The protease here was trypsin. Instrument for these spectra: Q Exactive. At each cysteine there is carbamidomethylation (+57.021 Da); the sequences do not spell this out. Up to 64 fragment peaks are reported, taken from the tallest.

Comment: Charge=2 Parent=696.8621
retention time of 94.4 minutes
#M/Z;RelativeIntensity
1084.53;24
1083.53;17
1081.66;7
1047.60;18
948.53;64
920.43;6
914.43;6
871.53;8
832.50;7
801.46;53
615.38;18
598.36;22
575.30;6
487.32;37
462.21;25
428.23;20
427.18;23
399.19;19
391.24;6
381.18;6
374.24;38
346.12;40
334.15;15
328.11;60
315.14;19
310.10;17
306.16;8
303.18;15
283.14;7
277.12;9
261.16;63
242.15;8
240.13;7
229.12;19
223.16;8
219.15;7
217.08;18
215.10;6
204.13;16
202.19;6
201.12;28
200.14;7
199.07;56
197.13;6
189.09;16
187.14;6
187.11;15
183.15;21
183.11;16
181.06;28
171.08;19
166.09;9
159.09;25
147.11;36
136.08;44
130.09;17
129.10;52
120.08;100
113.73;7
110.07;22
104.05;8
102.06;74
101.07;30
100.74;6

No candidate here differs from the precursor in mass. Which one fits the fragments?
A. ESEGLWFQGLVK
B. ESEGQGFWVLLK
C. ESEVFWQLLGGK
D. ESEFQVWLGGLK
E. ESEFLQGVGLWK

C fits best. Number of matched b and y ions: 4 for A, 4 for B, 11 for C, 6 for D and 4 for E.

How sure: confident
Identified fragments: y1 147.11, y2 204.13, y3 261.16, y4 374.24, y5 487.32, y6 615.38, y7 801.46, y8 948.53, y9 1047.60, b2 217.08, b3 346.12, y1-18 129.10, y1-17 130.09, y2-17 187.11, y6-17 598.36, b2-18 199.07, b3-18 328.11, b4-18 427.18, a1 102.06, a2 189.09, internal EV-28 201.12, internal EV 229.12, internal QL 242.15, internal FW-28 306.16, internal WQ 315.14, internal FW 334.15, internal WQL 428.23, internal FWQ 462.21, internal FWQL 575.30, Imm-Q 101.07, Imm-F 120.08, Imm-W 159.09